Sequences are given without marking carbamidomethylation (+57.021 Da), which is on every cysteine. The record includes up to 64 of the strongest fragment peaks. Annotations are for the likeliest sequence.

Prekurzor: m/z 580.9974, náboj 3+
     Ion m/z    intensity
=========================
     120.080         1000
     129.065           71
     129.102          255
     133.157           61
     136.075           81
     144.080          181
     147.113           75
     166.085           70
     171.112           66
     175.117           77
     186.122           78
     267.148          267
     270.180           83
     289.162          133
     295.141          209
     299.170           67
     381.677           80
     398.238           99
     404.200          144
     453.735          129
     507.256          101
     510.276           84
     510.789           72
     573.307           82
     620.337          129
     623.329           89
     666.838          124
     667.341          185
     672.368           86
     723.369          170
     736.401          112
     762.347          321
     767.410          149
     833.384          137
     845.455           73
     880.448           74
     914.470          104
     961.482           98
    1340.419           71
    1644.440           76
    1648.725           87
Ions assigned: y1 (175.12) | y2 (289.16) | y7 (762.35) | y7²⁺ (381.68) | y8 (833.38) | y9 (961.48) | y11²⁺ (573.31) | y13²⁺ (672.37) | y14²⁺ (736.40) | b3 (270.18) | b4 (398.24) | a2 (129.10) | GL internal (171.11) | GLQ internal (299.17) | immonium F (120.08)
Likeliest peptide: VGLQVVAIKAPGFGDNR (secure)
Molecular formula: C78H129N23O22; Error: +1.2 ppm; Explained intensity: 48%; Observed mass: 1739.970 Da

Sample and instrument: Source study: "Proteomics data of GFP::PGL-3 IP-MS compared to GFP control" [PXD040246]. Species sampled: Caenorhabditis elegans. Sample conditions: material: embryos; treatment: heat stress (26 °C); extract: GFP-Trap immunoprecipitation. Enzyme used for proteolysis: trypsin. Fragment spectra were generated by HCD and measured on Orbitrap Exploris 480.